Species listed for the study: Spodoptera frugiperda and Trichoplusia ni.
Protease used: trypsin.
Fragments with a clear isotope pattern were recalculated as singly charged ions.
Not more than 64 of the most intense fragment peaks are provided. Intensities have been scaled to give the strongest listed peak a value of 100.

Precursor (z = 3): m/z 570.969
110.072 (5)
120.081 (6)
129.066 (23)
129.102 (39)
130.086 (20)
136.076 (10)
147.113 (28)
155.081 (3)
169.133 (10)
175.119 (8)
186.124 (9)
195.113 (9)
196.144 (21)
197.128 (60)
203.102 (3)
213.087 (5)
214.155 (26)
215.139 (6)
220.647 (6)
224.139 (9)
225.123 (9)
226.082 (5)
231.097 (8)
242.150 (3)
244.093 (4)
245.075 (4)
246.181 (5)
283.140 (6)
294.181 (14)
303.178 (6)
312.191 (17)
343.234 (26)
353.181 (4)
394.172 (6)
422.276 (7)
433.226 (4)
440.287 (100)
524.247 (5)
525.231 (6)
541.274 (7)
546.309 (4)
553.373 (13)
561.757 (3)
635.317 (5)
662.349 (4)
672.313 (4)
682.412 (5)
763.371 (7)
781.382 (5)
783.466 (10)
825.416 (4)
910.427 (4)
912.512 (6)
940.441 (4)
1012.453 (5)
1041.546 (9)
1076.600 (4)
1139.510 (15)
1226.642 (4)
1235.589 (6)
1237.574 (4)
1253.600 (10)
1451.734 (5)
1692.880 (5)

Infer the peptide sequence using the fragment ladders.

For the precursor at m/z 570.969 in charge state 3+, the neutral mass is 1709.885 Da.

y series, read from the C-terminus, starting from water plus a proton (19.018):
y1 147.113: +128.095 = K
y2 246.181: +99.068 = V
y3 343.234: +97.053 = P
y4 440.287: +97.053 = P
y5 553.373: +113.086 = L/I
y6 682.412: +129.039 = E
y7 783.466: +101.054 = T
y8 912.512: +129.046 = E
y9 1041.546: +129.034 = E
Delta mass, final y ion to intact peptide (MH+): 669.35 = a gap, not read here

The steps fix [669.35]EETELPPVK, where a mass stands for residues that they leave open. Read L as L or I.

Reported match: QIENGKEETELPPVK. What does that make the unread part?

669.35 = QIENGK (calculated 669.345)
Its calculated mass is 1709.884 Da, and the precursor gives 1709.885.

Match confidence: 0.99
Fragment annotation:
m/z 440.29: y4
m/z 197.13: internal PV
m/z 129.10: y1-H2O
m/z 147.11: y1
m/z 214.16: a2
m/z 343.23: y3
m/z 130.09: y1-NH3
m/z 294.18: internal PPV
m/z 553.37: y5
m/z 169.13: internal PV-CO
m/z 1253.60: b11-H2O
m/z 783.47: y7
m/z 224.14: b2-H2O
m/z 225.12: b2-NH3
m/z 1041.55: y9
m/z 186.12: internal GK
m/z 195.11: internal PP
m/z 231.10: internal ET
m/z 422.28: y4-H2O
m/z 912.51: y8
m/z 220.65: y4 2+
m/z 525.23: b5-NH3
m/z 524.25: b5-H2O
m/z 1451.73: y13-H2O
m/z 781.38: b7-H2O
m/z 226.08: internal EN-H2O
m/z 246.18: y2
m/z 213.09: internal ET-H2O
m/z 682.41: y6
m/z 1012.45: b9-NH3
m/z 353.18: b3-H2O
m/z 910.43: b8-H2O
m/z 662.35: y12-NH3 2+
m/z 244.09: internal EN
m/z 242.15: b2
m/z 203.10: internal ET-CO